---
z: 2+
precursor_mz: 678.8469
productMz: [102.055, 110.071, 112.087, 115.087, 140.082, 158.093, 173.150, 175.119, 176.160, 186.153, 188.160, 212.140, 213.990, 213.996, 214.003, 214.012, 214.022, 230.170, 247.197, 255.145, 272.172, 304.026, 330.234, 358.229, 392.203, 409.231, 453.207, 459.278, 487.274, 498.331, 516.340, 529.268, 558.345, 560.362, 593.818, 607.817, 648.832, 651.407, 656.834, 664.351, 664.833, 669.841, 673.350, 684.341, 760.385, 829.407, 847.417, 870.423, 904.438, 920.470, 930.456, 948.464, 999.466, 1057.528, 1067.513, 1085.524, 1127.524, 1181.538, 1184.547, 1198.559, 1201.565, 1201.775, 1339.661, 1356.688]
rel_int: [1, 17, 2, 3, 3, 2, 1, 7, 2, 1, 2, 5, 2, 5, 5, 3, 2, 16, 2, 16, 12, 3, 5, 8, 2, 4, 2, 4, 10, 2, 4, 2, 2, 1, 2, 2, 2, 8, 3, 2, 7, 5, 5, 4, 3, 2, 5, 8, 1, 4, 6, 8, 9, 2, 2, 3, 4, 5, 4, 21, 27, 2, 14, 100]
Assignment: [+229.1629]-QEWSSTHPR, high
Modified residues: a TMT 6/10/11-plex tag on the N-terminus
Elemental formula: C56[13C]4H90N17[15N]O18
Theoretical neutral mass: 1355.6785 Da
Precursor error: +0.5 ppm
Cleavages seen: 8 of 8
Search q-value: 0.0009
Source protein: Cornulin (CRNN, Q9UBG3)
Location: 415-423
Peak identities: 102.055 immonium E; 110.071 immonium H; 112.087 immonium R-NH3; 158.093 y1-NH3; 175.119 y1; 230.170 intact tag; 255.145 y2-NH3; 272.172 y2; 330.234 a1; 358.229 b1; 392.203 y3-NH3; 409.231 y3; 459.278 a2; 487.274 b2; 669.841 precursor-H2O^2; 673.350 b3; 684.341 y6; 760.385 b4; 829.407 b5-H2O; 847.417 b5; 870.423 y7; 920.470 a6; 930.456 b6-H2O; 948.464 b6; 999.466 y8; 1057.528 a7; 1067.513 b7-H2O; 1085.524 b7; 1356.688 precursor

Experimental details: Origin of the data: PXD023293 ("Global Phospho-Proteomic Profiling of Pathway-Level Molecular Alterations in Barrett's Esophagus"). Material from Homo sapiens was analysed. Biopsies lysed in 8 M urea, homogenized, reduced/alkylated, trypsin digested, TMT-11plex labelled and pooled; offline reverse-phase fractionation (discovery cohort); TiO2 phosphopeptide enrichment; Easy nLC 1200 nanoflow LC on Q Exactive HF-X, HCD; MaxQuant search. Sample conditions: material: esophageal biopsy; multiplexed: Barrett's esophagus, paired adjacent normal and non-Barrett's control biopsies. Proteins were proteolysed with trypsin. These spectra were measured on Q Exactive HF-X. The peak lists were processed by MaxQuant, which moves fragments of known charge to their 1+ m/z.